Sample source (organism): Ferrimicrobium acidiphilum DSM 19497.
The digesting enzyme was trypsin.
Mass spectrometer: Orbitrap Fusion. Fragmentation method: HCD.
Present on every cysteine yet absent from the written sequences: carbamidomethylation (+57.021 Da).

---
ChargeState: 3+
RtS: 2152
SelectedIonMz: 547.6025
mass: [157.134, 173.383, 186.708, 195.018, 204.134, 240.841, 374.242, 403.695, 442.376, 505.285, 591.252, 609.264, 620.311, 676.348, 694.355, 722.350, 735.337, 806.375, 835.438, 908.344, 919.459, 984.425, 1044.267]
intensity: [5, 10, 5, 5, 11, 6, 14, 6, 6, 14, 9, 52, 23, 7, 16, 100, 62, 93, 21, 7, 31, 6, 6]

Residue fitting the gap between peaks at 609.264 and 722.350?
The gap comes to 113.086. The residue that fits is leucine or isoleucine (L/I), residue mass 113.084.

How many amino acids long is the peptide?
The peptide has 16 residues.

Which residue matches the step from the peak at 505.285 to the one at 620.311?
The spacing of 115.026 matches aspartate (D), whose residue mass is 115.027.

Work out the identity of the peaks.
204.134 [y2] | 374.242 [y4] | 403.695 [y8++] | 505.285 [y5] | 591.252 [b6-H2O] | 609.264 [b6] | 620.311 [y6] | 694.355 [a7] | 722.350 [b7] | 735.337 [y7] | 806.375 [y8] | 835.438 [b8] | 919.459 [y9]

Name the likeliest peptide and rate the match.
EHDLGGILADDMGLGK
Est. probability: 99%

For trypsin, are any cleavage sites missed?
Missed sites: 0.

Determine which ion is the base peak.
m/z 722.350 corresponds to b7, i.e. the first 7 residues (EHDLGGI), charge 1+.

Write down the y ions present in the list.
y2, y4, y5, y6, y7, y8 and y9.